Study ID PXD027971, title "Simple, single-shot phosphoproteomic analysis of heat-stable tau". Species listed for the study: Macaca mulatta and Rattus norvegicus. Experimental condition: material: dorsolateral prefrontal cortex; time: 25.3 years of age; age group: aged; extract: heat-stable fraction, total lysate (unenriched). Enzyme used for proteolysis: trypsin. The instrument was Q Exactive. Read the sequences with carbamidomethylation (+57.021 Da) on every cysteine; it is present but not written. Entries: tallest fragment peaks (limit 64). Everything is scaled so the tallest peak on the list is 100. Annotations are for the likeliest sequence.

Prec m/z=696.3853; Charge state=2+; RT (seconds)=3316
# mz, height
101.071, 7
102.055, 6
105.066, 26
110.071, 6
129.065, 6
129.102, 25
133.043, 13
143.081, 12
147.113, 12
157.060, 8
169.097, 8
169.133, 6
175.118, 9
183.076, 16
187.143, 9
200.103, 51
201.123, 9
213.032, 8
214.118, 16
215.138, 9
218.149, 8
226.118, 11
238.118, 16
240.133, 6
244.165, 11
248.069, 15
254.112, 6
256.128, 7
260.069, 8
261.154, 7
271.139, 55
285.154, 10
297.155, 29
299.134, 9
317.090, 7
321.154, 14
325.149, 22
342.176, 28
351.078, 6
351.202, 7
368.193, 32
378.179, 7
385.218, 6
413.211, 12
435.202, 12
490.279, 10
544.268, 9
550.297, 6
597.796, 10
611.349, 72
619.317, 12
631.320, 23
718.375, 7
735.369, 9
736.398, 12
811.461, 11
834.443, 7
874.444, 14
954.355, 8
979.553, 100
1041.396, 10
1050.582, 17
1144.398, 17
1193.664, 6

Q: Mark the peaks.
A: y1+ +K at 147.11; y2+ +P at 244.17; y6+ at 611.35; y8+ +SI at 811.46; y10+ +PA at 979.55; y10++ at 490.28; y11+ +A at 1050.58; b2+ +AQ at 200.10; b3+ +A at 271.14; b4+ +A at 342.18; b5+ +A at 413.21; y1-H2O+ at 129.10; b2-NH3+ at 183.08; b3-NH3+ at 254.11; b4-NH3+ at 325.15; a5+ at 385.22; int. AA at 143.08; int. AP at 169.10; int. SI at 201.12; int. AAA at 214.12; int. PAS-H2O at 238.12; int. AAP at 240.13; int. PAS at 256.13; int. PAQ at 297.16; int. PAQA at 368.19; immonium Q at 101.07

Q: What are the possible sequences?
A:
1. AQAAAPASIPAQAPK - 99%